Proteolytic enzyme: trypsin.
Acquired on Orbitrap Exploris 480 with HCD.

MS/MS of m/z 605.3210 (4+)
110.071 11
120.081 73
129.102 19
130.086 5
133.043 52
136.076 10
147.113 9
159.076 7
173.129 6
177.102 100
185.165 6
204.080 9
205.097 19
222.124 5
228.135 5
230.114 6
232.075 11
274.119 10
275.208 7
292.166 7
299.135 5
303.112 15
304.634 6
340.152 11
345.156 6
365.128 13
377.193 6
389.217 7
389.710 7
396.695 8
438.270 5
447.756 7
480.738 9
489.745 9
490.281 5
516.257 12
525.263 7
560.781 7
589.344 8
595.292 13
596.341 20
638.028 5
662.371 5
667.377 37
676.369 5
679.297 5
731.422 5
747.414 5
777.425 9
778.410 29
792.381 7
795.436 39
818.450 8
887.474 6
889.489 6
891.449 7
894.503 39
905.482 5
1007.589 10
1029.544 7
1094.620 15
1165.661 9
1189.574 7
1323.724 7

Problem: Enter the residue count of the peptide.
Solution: Peptide length = 24 residues.

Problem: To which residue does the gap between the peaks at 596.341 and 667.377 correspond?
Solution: The observed gap, 71.036, agrees with the residue mass of alanine (A), 71.037.

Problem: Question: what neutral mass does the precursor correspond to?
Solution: The calculation (m/z − 1.00728) × 4 returns 2417.255 Da.

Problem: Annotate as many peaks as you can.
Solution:
y1 +K	147.113
y2 +K	275.208
y3 +Y	438.270
y5 +GT	596.341
y6 +A	667.377
y7 +Q	795.436
y8 +V	894.503
y8^2	447.756
y9 +L	1007.589
y10 +S	1094.620
y11 +A	1165.661
y13 +SA	1323.724
y13^2	662.371
y19^3	638.028
b2 +GF	205.097
b3 +C[Carbamidomethyl]	365.128
y1-18	129.102
y1-17	130.086
y7-18	777.425
y7-17	778.410
y7-17^2	389.710
a2	177.102
int SA	159.076
int C[Carbamidomethyl]A-28	204.080
int VQ	228.135
int SAA	230.114
int C[Carbamidomethyl]A	232.075
int YK	292.166
int C[Carbamidomethyl]AA	303.112
int APAH	377.193
int PAHAI	490.281
int PAHAIV	589.344
immonium H	110.071
immonium F	120.081
immonium C(cam)	133.043
immonium Y	136.076

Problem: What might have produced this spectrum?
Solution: GFC[Carbamidomethyl]AAPAHAIVSAASLVQAGTYKK
Assignment confidence: very strong, 99%

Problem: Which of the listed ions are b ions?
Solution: b2 and b3.

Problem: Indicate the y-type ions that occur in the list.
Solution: y1, y2, y3, y5, y6, y7, y8, y9, y10, y11, y13 and y19.

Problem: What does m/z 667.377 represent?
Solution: Peak at m/z 667.377, assigned y6: the last 6 residues (AGTYKK), charge 1+.

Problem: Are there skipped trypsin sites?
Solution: n = 1; after K23.